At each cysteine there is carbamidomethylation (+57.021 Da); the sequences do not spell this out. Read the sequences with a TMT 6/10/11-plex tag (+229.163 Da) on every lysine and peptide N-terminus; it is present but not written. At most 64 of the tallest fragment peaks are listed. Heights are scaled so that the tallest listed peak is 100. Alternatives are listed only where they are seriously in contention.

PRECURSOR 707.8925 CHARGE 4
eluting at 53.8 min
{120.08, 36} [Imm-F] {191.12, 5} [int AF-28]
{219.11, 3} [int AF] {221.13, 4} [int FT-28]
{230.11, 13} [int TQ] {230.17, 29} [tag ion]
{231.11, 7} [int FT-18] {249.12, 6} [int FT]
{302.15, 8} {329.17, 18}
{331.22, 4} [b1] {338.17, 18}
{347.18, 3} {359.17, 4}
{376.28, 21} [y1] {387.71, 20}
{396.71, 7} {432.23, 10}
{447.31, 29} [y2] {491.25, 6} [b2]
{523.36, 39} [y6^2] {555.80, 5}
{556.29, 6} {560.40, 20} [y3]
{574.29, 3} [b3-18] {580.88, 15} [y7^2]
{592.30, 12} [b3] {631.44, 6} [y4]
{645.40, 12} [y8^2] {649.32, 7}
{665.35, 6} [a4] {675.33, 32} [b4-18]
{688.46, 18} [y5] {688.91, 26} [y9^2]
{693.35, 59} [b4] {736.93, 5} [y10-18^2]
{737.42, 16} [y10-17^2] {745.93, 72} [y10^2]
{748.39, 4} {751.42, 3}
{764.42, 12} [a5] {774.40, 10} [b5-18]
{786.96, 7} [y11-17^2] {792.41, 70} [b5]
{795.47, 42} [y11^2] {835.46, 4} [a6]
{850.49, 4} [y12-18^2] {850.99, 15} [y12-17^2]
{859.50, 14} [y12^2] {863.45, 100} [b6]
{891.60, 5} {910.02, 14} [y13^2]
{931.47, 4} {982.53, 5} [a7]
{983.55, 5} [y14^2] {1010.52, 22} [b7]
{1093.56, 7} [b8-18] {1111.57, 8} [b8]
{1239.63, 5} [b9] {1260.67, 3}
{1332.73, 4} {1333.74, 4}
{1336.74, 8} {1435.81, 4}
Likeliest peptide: TCTTVAFTQVNSEDKGALAK
Confidence: very strong
Competing matches: n/a
Calculated mass: 2827.5358 Da; Precursor mass error: +1.8 ppm; Share of listed intensity explained: 85%; Bond coverage: 19 of 19; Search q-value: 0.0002; Observed mass: 2827.541 Da; Stretches of unproven order: none

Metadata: Organism(s): Cricetulus griseus. The sample: tmt channels: CHO-K1-IgG cells, CHL-YN-IgG cells, lung tissue (triplicates); fraction: 12. Proteins were digested with trypsin. Acquired on Orbitrap Fusion Lumos with HCD.